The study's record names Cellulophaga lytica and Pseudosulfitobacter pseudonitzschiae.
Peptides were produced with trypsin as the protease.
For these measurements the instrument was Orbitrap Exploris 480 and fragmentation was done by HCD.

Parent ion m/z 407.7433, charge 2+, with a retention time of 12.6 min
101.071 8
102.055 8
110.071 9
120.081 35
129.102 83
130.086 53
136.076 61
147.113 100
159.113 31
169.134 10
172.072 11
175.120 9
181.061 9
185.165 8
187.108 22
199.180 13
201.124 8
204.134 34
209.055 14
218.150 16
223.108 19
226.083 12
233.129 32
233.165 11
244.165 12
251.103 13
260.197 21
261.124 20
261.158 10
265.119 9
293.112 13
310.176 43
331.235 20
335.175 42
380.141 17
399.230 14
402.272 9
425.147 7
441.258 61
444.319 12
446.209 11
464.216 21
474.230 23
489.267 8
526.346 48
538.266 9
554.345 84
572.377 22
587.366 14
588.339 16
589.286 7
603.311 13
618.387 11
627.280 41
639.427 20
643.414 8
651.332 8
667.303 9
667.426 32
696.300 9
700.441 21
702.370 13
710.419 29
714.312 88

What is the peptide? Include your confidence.
NGAQILAK
Confidence in the match: 0.99
Could also be: n/a

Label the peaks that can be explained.
101.07 Imm-Q, 129.10 y1-H2O, 130.09 y1-NH3, 147.11 y1, 172.07 b2, 201.12 y2-NH3, 218.15 y2, 226.08 b3-NH3, 331.24 y3, 399.23 p-NH3(2+), 444.32 y4, 572.38 y5, 643.41 y6, 700.44 y7

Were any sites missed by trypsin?
Missed cleavages: none.